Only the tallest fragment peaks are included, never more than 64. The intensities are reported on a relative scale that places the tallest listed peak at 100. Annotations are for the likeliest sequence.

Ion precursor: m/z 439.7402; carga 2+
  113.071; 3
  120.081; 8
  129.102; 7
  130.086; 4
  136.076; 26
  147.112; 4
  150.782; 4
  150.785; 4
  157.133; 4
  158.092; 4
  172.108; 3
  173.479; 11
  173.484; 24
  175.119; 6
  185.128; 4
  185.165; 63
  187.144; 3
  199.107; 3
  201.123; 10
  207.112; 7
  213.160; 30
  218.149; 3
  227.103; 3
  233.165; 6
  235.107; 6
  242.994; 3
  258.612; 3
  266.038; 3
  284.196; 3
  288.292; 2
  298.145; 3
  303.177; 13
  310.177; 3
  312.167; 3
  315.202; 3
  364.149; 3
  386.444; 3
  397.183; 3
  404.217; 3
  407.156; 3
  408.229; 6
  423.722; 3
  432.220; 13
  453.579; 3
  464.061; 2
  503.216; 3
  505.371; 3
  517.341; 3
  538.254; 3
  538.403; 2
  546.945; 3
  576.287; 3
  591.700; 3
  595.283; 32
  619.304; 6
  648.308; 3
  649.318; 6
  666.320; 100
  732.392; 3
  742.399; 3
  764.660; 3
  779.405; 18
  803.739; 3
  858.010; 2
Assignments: [(175.119, "y1"), (303.177, "y3"), (432.220, "y4"), (595.283, "y5"), (298.145, "y5(2+)"), (666.320, "y6"), (779.405, "y7"), (213.160, "b2"), (284.196, "b3"), (158.092, "y1-17"), (648.308, "y6-18"), (185.165, "a2"), (157.133, "int(LA-28)"), (185.128, "int(LA)"), (207.112, "int(AY-28)"), (235.107, "int(AY)"), (364.149, "int(AYE)"), (136.076, "imm(Y)")]
Ranking:
1) VLAYEAGR: 0.99
Elemental formula: C39H63N11O12
Mass error: +0.1 ppm
Cleavages seen: 6 of 7
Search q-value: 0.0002
From protein: Uncharacterized protein (CHLRE_06g294950v5, A0A2K3DQI2)
Species: Chlamydomonas reinhardtii
Residues whose order the peaks leave open: A6-G7

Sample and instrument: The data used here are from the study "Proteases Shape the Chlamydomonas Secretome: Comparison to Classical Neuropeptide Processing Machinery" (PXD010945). The biological source of the sample is Chlamydomonas reinhardtii. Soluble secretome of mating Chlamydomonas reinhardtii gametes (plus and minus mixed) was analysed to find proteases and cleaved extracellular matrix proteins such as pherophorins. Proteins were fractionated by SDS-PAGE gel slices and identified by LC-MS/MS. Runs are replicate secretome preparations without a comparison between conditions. Sample details: material: soluble secretome of mating gametes; extract: SDS-PAGE gel slice, tryptic digest. Digestion was done with trypsin. Mass spectrometer Orbitrap Fusion, fragmentation HCD.